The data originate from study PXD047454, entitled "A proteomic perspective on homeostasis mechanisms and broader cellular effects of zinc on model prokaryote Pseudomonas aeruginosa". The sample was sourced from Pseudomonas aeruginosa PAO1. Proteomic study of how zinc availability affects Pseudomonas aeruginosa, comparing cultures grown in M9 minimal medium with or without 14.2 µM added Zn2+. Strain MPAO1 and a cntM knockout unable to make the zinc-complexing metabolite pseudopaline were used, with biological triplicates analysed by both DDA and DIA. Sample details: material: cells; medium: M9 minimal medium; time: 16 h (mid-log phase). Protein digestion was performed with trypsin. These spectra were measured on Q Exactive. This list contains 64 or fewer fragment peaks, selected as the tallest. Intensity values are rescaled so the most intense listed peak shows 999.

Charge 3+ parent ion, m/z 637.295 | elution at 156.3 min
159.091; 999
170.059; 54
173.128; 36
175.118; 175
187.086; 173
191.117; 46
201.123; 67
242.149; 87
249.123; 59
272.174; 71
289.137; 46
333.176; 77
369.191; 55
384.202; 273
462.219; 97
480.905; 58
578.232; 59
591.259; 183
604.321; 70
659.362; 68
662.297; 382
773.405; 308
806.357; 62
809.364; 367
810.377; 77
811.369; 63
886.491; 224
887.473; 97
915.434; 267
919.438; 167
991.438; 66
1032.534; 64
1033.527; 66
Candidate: FVHPDTFAWFAEEGEK
Match probability: 90%
Runners-up: none found
Molecular formula: C91H120N20O26; Monoisotopic mass: 1908.8683 Da; Backbone bonds with an ion: 7 of 15; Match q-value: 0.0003; Species: Pseudomonas aeruginosa; Measured neutral mass: 1908.863 Da; Stretches of unproven order: F1-H3, P4-A8, G14-K16
Marked peaks:
mz,ion
159.091,immonium W
249.123,TF internal
333.176,y3
384.202,b3
462.219,y4
591.259,y5
662.297,y6
809.364,y7
915.434,b8